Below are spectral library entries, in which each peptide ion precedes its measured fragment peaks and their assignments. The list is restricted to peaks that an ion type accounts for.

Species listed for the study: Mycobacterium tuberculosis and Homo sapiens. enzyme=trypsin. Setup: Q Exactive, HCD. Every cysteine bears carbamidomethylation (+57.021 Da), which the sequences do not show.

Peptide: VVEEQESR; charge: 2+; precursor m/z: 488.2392
> mz:101.071 | height:107 | ion:immonium Q
> mz:102.055 | height:73 | ion:immonium E
> mz:112.087 | height:93 | ion:immonium R-NH3
> mz:157.108 | height:30 | ion:y(1)-H2O+
> mz:158.092 | height:170 | ion:y(1)-NH3+
> mz:171.149 | height:1000 | ion:a(2)+
> mz:175.119 | height:746 | ion:y(1)+
> mz:199.144 | height:245 | ion:b(2)+
> mz:201.123 | height:104 | ion:internal-VE-CO
> mz:229.118 | height:95 | ion:internal-VE
> mz:231.097 | height:30 | ion:internal-EE-CO
> mz:240.098 | height:69 | ion:internal-EQ-H2O
> mz:241.081 | height:125 | ion:internal-EE-H2O
> mz:244.138 | height:38 | ion:y(2)-H2O+
> mz:245.124 | height:79 | ion:y(2)-NH3+
> mz:258.108 | height:82 | ion:internal-EQ
> mz:259.091 | height:39 | ion:internal-EE
> mz:262.150 | height:382 | ion:y(2)+
> mz:369.140 | height:101 | ion:internal-EEQ-H2O
> mz:387.150 | height:35 | ion:internal-EEQ
> mz:391.192 | height:92 | ion:y(3)+
> mz:501.241 | height:30 | ion:y(4)-H2O+
> mz:502.226 | height:82 | ion:y(4)-NH3+
> mz:519.252 | height:233 | ion:y(4)+
> mz:630.282 | height:69 | ion:y(5)-H2O+
> mz:648.293 | height:296 | ion:y(5)+
> mz:759.325 | height:169 | ion:y(6)-H2O+
> mz:777.336 | height:954 | ion:y(6)+
> mz:876.405 | height:207 | ion:y(7)+
Probability correct: 0.99

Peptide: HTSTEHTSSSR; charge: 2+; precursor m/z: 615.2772
> mz:110.071 | height:1000 | ion:immonium H
> mz:175.119 | height:52 | ion:y(1)+
> mz:221.102 | height:81 | ion:b(2)-H2O+
> mz:239.114 | height:257 | ion:b(2)+
> mz:556.237 | height:55 | ion:b(5)+
> mz:606.273 | height:369 | ion:precursor-H2O++
> mz:674.320 | height:243 | ion:y(6)+
> mz:904.404 | height:70 | ion:y(8)+
> mz:991.446 | height:416 | ion:y(9)+
> mz:1092.481 | height:255 | ion:y(10)+
Probability correct: 0.99